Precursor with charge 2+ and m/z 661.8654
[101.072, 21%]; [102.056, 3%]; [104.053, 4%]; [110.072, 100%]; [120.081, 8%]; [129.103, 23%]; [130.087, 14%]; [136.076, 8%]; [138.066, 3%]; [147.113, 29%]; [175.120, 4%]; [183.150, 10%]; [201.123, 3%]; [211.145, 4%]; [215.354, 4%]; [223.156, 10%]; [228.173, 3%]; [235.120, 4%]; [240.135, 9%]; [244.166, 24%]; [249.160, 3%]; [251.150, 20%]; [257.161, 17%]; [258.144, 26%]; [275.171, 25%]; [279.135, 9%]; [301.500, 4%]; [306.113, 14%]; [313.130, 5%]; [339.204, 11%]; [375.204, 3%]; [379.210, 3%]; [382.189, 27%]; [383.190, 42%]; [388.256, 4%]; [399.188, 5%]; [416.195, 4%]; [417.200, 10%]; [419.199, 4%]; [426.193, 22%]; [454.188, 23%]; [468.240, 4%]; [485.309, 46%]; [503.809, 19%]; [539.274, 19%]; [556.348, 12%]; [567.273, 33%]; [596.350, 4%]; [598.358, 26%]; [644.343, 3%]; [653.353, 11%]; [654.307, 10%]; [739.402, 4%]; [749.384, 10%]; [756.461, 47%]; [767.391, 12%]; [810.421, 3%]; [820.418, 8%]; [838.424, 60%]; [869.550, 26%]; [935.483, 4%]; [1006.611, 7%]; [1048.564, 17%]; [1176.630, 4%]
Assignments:
H immonium	110.072
b8	838.424
y7	756.461
y4	485.309
b5	567.273
y1	147.113
y2-NH3	258.144
y8	869.550
y2	275.171
b4	454.188
y1-H2O	129.103
a4	426.193
Q immonium	101.072
int(HI)	251.150
a5	539.274
y9^2+	503.809
y2-H2O	257.161
b10	1048.564
y1-NH3	130.087
b7	767.391
y5	556.348
int(PIQ)	339.204
prec-NH3^2+	653.353
b7-H2O	749.384
int(HI-CO)	223.156
int(PI-CO)	183.150
b6	654.307
b8-H2O	820.418
y9	1006.611
b11	1176.630
M immonium	104.053
y11^2+	596.350
b9^2+	468.240
y3	388.256
int(PI)	211.145
b9	935.483
int(QHI)	379.210
int(IS)	201.123
Potential peptides:
#1 MGQHISLAPIQK, 99%
Modified residues: none
Error: -1.1 ppm
Explained intensity: 75%
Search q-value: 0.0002
Precursor neutral mass: 1321.716 Da
Order taken from the database: G2-Q3

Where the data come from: Sample conditions: organism: Gallus gallus; fraction: high-pH fraction 7. Protease used: trypsin. Instrument = Q Exactive; fragmentation = HCD.